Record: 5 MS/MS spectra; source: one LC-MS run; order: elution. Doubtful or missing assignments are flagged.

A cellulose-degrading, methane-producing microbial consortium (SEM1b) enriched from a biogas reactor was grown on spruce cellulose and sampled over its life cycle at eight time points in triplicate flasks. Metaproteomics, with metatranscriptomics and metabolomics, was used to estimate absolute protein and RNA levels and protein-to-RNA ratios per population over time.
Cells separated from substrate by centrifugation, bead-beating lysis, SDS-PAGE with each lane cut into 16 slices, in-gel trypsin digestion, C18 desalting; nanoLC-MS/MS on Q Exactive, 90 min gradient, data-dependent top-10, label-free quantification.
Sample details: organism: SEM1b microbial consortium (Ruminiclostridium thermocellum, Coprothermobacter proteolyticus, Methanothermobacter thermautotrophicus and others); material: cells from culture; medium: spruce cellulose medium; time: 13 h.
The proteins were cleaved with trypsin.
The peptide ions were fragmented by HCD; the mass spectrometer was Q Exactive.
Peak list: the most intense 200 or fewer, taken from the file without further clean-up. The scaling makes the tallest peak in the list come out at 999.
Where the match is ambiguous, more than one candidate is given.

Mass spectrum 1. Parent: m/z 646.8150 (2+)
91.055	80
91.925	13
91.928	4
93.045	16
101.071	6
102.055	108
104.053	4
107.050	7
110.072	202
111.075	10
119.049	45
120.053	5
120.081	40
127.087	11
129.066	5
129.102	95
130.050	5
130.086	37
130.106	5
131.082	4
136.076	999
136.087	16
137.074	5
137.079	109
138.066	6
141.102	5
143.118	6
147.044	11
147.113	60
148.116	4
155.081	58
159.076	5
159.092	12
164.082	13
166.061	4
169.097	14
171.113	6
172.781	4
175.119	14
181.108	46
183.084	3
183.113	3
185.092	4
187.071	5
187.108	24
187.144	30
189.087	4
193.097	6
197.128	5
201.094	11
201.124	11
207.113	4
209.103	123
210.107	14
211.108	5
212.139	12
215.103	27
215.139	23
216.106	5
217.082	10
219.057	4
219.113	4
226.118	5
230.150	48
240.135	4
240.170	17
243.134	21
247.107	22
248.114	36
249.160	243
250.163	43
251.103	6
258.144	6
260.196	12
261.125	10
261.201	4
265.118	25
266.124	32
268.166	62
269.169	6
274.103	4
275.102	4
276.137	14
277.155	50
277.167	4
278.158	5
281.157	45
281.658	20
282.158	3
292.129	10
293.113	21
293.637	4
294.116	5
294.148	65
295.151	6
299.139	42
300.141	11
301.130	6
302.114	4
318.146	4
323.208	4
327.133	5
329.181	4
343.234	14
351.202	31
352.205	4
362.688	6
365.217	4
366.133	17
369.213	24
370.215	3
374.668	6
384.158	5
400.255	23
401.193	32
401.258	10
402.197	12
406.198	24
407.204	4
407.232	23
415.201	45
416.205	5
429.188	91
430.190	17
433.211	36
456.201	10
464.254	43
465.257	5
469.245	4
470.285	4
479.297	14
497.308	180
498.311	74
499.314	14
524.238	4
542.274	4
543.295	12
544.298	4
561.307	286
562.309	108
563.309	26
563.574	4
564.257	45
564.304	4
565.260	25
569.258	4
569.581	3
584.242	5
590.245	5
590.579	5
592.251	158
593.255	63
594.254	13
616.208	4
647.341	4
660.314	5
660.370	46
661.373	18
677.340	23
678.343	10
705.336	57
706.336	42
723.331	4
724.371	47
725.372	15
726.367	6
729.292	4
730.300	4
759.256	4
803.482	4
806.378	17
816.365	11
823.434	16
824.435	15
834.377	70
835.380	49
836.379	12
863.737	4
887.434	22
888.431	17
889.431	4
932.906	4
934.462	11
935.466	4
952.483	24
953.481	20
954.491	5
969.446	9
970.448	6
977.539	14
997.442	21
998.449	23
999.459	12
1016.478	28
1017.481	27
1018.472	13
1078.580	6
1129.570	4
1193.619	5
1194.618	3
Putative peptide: YIEYYPGLM[+15.9949]K
Match probability: 99%
Fragment annotation: y1 at 147.11, y2 at 294.15, y3 at 407.23, y4 at 464.25, y5 at 561.31, y5²⁺ at 281.16, y6 at 724.37, y6²⁺ at 362.69, y7 at 887.43, y8 at 1016.48, y9 at 1129.57, b2 at 277.16, b3 at 406.20, b4 at 569.26, y1-H2O at 129.10, y1-NH3 at 130.09, y2-CH4SO at 230.15, y2-H2O at 276.14, y3-CH4SO at 343.23, y4-CH4SO at 400.26, y5-CH4SO at 497.31, y6-CH4SO at 660.37, y7-CH4SO at 823.43, y8-CH4SO at 952.48, a2 at 249.16, internal PG-CO at 127.09, internal GL-CO at 143.12, internal PG at 155.08, internal GL at 171.11, internal IE-CO at 215.14, internal IE at 243.13, internal YP at 261.13, internal EY-CO at 265.12, internal PGL at 268.17, internal EY-H2O at 275.10, internal EY at 293.11, internal YY-CO at 299.14, internal YPG at 318.15, internal YY at 327.13, internal PGLM[+15.9949] at 415.20, imm. E at 102.06, imm. M at 104.05, imm. Y at 136.08, y1-H2O+i at 130.11, imm. Y+i at 137.08, y1+i at 148.12, a2+i at 250.16, internal PGL+i at 269.17, b2+i at 278.16, y5²⁺+i at 281.66, y5²⁺+2i at 282.16, internal EY+i at 294.12, y2+i at 295.15, internal YY-CO+i at 300.14, y4-CH4SO+i at 401.26, b3+i at 407.20, internal PGLM[+15.9949]+i at 416.21, y4+i at 465.26, y5-CH4SO+i at 498.31, y5-CH4SO+2i at 499.31, y5+i at 562.31, y5+2i at 563.31, y6-CH4SO+i at 661.37, y6+i at 725.37, y7-CH4SO+i at 824.44, y7+i at 888.43, y7+2i at 889.43, y8-CH4SO+i at 953.48, y8-CH4SO+2i at 954.49, y8+i at 1017.48

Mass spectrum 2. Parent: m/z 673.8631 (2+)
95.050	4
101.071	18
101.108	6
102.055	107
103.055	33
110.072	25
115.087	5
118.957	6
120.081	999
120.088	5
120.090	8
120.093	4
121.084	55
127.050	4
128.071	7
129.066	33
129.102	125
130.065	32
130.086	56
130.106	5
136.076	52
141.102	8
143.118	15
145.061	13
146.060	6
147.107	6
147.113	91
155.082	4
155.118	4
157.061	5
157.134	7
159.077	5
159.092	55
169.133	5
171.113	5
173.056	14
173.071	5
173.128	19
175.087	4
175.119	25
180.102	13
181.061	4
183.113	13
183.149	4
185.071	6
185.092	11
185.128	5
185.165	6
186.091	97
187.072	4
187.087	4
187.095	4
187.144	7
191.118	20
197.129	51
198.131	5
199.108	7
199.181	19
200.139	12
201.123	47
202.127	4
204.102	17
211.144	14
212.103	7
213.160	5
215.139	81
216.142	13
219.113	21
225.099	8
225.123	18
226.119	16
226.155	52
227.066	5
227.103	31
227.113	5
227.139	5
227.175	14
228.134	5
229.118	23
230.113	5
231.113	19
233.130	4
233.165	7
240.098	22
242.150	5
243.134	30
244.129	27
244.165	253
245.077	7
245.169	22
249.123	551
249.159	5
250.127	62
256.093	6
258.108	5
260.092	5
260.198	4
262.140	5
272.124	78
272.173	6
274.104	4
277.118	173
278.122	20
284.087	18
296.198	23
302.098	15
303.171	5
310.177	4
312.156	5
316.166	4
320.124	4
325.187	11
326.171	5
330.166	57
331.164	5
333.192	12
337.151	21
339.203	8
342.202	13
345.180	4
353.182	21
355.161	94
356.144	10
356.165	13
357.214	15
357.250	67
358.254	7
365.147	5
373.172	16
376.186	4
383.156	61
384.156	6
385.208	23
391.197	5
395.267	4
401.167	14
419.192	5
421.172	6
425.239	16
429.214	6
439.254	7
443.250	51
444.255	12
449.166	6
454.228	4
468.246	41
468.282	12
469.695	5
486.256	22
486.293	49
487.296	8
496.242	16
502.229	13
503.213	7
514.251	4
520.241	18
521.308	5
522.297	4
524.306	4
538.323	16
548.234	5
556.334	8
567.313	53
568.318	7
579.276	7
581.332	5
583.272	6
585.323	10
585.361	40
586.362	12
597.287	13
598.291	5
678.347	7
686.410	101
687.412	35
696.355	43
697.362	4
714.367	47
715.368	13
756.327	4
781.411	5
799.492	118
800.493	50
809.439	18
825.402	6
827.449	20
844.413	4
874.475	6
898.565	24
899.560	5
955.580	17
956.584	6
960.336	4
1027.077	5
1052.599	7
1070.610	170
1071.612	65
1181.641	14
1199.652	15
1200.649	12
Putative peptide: FEN[+0.9840]GVLTVELPK
Match probability: 99%
Fragment annotation: y1 at 147.11, y2 at 244.17, y3 at 357.25, y4 at 486.29, y5 at 585.36, y6 at 686.41, y7 at 799.49, y8 at 898.57, y9 at 955.58, y10 at 1070.61, y11 at 1199.65, b2 at 277.12, b4 at 449.17, b5 at 548.23, y1-H2O at 129.10, y1-NH3 at 130.09, y2-H2O at 226.16, y2-NH3 at 227.14, y4-H2O at 468.28, y10-H2O at 1052.60, y11-H2O at 1181.64, b8-NH3 at 844.41, a2 at 249.12, a4 at 421.17, a5 at 520.24, internal N[+0.9840]G-CO at 145.06, internal N[+0.9840]G at 173.06, internal TV-CO at 173.13, internal TV-H2O at 183.11, internal LP-CO at 183.15, internal VL-CO at 185.17, internal LT-CO at 187.14, internal LT-H2O at 197.13, internal TV at 201.12, internal LP at 211.14, internal VL at 213.16, internal LT at 215.14, internal EL-H2O at 225.12, internal EN[+0.9840]-H2O at 227.07, internal VE at 229.12, internal EL at 243.13, internal EN[+0.9840] at 245.08, internal N[+0.9840]GV at 272.12, internal EN[+0.9840]G-H2O at 284.09, internal EN[+0.9840]G at 302.10, internal TVE-H2O at 312.16, internal TVE at 330.17, internal VEL at 342.20, internal N[+0.9840]GVL at 385.21, internal EN[+0.9840]GV at 401.17, internal VELP at 439.25, internal LTVE at 443.25, imm. K at 101.11, imm. E at 102.06, imm. F at 120.08, y1-H2O+i at 130.11, internal LT-H2O+i at 198.13, internal TV+i at 202.13, internal LT+i at 216.14, y2+i at 245.17, a2+i at 250.13, b2+i at 278.12, y3+i at 358.25, internal LTVE+i at 444.26, y4+i at 487.30, y5+i at 586.36, y6+i at 687.41, y7+i at 800.49, y9+i at 956.58, y10+i at 1071.61, y11+i at 1200.65

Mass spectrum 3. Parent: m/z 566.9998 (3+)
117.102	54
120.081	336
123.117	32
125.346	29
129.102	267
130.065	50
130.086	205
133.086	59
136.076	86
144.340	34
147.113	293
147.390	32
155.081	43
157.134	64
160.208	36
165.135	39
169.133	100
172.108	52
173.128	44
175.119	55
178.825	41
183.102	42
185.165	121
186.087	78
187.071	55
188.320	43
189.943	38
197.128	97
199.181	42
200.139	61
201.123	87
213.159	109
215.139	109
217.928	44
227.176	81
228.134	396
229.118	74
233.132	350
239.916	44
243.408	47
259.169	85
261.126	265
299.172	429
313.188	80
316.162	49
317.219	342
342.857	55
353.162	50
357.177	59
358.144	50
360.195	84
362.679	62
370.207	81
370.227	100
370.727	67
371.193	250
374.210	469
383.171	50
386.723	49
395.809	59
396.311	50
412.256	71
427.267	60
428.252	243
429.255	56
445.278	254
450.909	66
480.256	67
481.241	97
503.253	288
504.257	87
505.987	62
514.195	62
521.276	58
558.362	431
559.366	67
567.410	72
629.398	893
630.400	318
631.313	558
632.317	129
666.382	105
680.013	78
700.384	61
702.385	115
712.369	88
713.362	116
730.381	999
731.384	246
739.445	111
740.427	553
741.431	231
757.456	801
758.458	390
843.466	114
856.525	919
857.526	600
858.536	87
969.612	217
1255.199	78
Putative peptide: M[+15.9949]LVE[+14.0157]QVIVQAIQGLK
Match probability: 85%
Fragment annotation: y1 at 147.11, y3 at 317.22, y4 at 445.28, y5 at 558.36, y6 at 629.40, y7 at 757.46, y8 at 856.53, y9 at 969.61, b2 at 261.13, b3 at 360.20, b4 at 503.25, b5 at 631.31, b6 at 730.38, b7 at 843.47, y1-H2O at 129.10, y1-NH3 at 130.09, y4-H2O at 427.27, y4-NH3 at 428.25, y7-NH3 at 740.43, b2-CH4SO at 197.13, b6-CH4SO at 666.38, b6-H2O at 712.37, a2 at 233.13, a6 at 702.39, internal LV-CO at 185.17, internal QG at 186.09, internal QV-CO at 200.14, internal LV at 213.16, internal QV at 228.13, internal VQA at 299.17, internal QAI at 313.19, internal AIQG at 370.21, internal VE[+14.0157]Q at 371.19, internal IVQA at 412.26, y4-NH3+i at 429.26, b4+i at 504.26, y5+i at 559.37, y6+i at 630.40, b5+i at 632.32, b6+i at 731.38, y7-NH3+i at 741.43, y7+i at 758.46, y8+i at 857.53, y8+2i at 858.54

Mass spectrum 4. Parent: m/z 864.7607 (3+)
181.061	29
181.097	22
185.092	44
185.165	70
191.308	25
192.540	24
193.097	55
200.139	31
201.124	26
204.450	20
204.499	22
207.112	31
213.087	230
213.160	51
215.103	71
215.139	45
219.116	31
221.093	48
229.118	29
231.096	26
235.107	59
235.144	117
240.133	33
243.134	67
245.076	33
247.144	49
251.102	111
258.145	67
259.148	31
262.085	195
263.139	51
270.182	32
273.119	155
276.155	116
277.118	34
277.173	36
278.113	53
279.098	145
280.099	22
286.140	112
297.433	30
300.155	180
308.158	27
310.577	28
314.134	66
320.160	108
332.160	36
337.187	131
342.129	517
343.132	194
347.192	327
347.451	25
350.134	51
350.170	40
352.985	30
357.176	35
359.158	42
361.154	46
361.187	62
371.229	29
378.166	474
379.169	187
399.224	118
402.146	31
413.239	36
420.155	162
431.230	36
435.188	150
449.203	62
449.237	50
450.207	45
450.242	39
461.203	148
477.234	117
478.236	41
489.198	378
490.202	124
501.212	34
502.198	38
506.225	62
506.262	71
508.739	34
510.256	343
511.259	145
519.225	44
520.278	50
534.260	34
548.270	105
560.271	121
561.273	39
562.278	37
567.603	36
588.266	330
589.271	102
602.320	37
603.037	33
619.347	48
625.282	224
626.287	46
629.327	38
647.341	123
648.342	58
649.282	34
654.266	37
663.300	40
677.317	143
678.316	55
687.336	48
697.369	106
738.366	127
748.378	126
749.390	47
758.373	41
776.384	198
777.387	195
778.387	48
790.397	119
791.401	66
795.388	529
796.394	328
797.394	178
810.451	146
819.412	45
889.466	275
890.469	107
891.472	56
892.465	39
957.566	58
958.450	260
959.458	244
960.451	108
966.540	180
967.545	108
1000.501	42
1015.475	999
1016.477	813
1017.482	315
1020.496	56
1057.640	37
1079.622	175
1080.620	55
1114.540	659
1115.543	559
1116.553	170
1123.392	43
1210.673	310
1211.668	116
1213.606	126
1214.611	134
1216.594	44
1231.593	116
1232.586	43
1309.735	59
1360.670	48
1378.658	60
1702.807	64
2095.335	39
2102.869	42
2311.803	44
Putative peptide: VDYVGIEIPDEFVVGYGLDYAEK selected as M+2
Match probability: 99%
Fragment annotation: y2 at 276.16, y3 at 347.19, y4 at 510.26, y5 at 625.28, y6 at 738.37, y7 at 795.39, y8 at 958.45, y9 at 1015.48, y10 at 1114.54, y11 at 1213.61, y12 at 1360.67, b2 at 215.10, b3 at 378.17, b4 at 477.23, b5 at 534.26, b6 at 647.34, b7 at 776.38, b8 at 889.47, y2-H2O at 258.15, y18-NH3²⁺ at 1020.50, b6-H2O at 629.33, b7-H2O at 758.37, a3 at 350.17, a4 at 449.24, a5 at 506.26, a6 at 619.35, internal PD-CO at 185.09, internal GY-CO at 193.10, internal LD-CO at 201.12, internal YA-CO at 207.11, internal PD at 213.09, internal IE-CO at 215.14, internal GY at 221.09, internal LD at 229.12, internal YA at 235.11, internal YV-CO at 235.14, internal IE at 243.13, internal DE at 245.08, internal FV at 247.14, internal DY-CO at 251.10, internal YV at 263.14, internal VGI at 270.18, internal EF at 277.12, internal GYG at 278.11, internal DY at 279.10, internal GLD at 286.14, internal GIE at 300.16, internal YVG at 320.16, internal PDE at 342.13, internal DYA at 350.13, internal VGIE at 399.22, internal GIEI at 413.24, internal DYVG at 435.19, internal YGLD at 449.20, internal PDEF at 489.20, internal PDEFV at 588.27, internal PDEFVV at 687.34, internal DY+i at 280.10, internal PDE+i at 343.13, b3+i at 379.17, b4+i at 478.24, internal PDEF+i at 490.20, y4+i at 511.26, internal PDEFV+i at 589.27, y5+i at 626.29, b6+i at 648.34, b7+i at 777.39, b7+2i at 778.39, y7+i at 796.39, y7+2i at 797.39, b8+i at 890.47, b8+2i at 891.47, y8+i at 959.46, y9+i at 1016.48, y9+2i at 1017.48, y10+i at 1115.54, y10+2i at 1116.55, y11+i at 1214.61

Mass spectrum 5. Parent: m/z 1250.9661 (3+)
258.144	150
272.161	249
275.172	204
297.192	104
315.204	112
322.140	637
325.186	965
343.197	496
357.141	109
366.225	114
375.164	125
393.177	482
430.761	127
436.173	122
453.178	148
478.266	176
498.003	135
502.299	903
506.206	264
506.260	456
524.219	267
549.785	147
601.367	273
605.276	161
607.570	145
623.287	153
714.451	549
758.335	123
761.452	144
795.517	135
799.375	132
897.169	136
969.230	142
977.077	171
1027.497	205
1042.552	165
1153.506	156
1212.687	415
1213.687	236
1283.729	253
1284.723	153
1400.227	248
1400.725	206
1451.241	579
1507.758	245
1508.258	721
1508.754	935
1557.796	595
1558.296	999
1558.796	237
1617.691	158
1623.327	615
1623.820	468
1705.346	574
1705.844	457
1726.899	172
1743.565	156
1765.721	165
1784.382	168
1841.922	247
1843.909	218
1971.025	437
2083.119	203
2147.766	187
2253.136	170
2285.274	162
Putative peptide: AISAYMVDTGDTELTVLKSGAEGSSEVEN[-17.0265]VIVNLQK
Match probability: 30%
Fragment annotation: y2 at 275.17, y4 at 502.30, y5 at 601.37, y6 at 714.45, y19 at 1971.03, y20²⁺ at 1042.55, y27²⁺ at 1400.23, y29²⁺ at 1508.26, y30²⁺ at 1557.80, y31²⁺ at 1623.33, b3 at 272.16, b4 at 343.20, b5 at 506.26, b22 at 2253.14, y2-NH3 at 258.14, b4-H2O at 325.19, a4 at 315.20, a5 at 478.27, internal SAY at 322.14, y27²⁺+i at 1400.73, y29²⁺+i at 1508.75, y30²⁺+i at 1558.30, y30²⁺+2i at 1558.80, y31²⁺+i at 1623.82